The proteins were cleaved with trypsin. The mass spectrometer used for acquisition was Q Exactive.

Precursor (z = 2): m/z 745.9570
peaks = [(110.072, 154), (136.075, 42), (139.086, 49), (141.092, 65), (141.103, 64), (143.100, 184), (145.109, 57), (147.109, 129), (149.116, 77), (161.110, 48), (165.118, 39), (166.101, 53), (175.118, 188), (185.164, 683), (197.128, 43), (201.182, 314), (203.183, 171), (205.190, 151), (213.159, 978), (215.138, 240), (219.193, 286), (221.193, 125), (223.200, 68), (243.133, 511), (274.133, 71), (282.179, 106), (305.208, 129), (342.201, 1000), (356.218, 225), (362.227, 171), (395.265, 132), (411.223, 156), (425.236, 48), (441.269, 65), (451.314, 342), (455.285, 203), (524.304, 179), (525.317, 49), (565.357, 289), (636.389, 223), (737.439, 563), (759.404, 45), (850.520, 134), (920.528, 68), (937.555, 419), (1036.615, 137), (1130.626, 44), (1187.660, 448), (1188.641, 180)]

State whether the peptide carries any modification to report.
Modified: yes (an iTRAQ 8-plex tag on K11).

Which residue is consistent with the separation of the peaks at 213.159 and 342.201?
Between the peaks lies a gap of 129.042, matching glutamate (E), for which the residue mass is 129.043.

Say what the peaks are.
  451.314 y(1)
  565.357 y(2)
  636.389 y(3)
  737.439 y(4)
  850.520 y(5)
  937.555 y(6)
  1036.615 y(7)
  213.159 b(2)
  342.201 b(3)
  455.285 b(4)
  920.528 y(6)-NH3
  185.164 a(2)
  197.128 int IT-H2O
  215.138 int IT
  243.133 int LE
  356.218 int LEL
  305.208 intact tag

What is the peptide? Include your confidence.
VLELVSITANK[+304.2054], very high, 99%

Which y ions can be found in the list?
y1, y2, y3, y4, y5, y6 and y7.

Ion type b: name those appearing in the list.
b2, b3 and b4.

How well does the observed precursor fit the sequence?
Calc. m/z 745.9584, error -1.9 ppm.